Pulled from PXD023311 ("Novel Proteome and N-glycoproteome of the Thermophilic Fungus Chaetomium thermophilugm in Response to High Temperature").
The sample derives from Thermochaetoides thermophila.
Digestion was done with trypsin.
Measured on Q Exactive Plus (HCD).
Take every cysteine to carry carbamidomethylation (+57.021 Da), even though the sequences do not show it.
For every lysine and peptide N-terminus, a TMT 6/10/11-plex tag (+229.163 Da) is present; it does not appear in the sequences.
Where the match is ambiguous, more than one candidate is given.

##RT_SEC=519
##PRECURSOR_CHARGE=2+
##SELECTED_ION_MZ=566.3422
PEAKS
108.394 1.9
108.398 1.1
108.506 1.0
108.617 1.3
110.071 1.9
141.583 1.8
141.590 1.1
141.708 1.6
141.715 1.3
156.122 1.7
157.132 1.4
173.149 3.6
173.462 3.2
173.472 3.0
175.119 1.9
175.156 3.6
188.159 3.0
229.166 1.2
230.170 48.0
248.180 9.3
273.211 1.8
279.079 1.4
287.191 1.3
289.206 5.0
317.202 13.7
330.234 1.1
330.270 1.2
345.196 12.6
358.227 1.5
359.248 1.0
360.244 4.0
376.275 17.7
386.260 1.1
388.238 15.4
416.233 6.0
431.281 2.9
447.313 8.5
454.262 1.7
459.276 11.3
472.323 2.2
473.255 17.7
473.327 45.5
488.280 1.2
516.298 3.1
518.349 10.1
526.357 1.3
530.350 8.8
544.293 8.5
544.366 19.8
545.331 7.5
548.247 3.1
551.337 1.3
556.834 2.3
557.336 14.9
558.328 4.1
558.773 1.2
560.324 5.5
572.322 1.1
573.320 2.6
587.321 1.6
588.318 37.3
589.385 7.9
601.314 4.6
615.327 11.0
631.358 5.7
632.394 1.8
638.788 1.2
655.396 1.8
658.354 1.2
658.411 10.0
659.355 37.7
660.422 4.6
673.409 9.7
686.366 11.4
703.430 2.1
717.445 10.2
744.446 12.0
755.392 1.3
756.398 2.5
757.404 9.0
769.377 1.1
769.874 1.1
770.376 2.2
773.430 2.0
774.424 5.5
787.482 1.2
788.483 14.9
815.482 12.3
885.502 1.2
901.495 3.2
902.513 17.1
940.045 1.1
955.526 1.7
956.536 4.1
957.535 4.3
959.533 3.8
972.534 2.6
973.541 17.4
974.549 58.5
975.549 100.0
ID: SAAEAPK
Probability correct: 99%
Mods: only the fixed ones; Precursor error: -0.2 ppm; Explained intensity: 40%; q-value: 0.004; Protein's organism: Chaetomium thermophilum; Neutral mass: 1130.670 Da; Specificity: one end was not made by the enzyme; Residues the ladder does not order: none
Labelled peaks: 230.170 -> whole tag, 473.327 -> y2, 659.355 -> b5, 588.318 -> b4, 544.366 -> y3, 376.275 -> y1, 388.238 -> b2, 557.336 -> parent-H2O++, 317.202 -> b1, 815.482 -> y6, 744.446 -> y5, 459.276 -> b3, 673.409 -> y4, 631.358 -> a5, 560.324 -> a4, 289.206 -> a1, 360.244 -> a2, 431.281 -> a3, 655.396 -> y4-H2O, 526.357 -> y3-H2O, 359.248 -> y1-NH3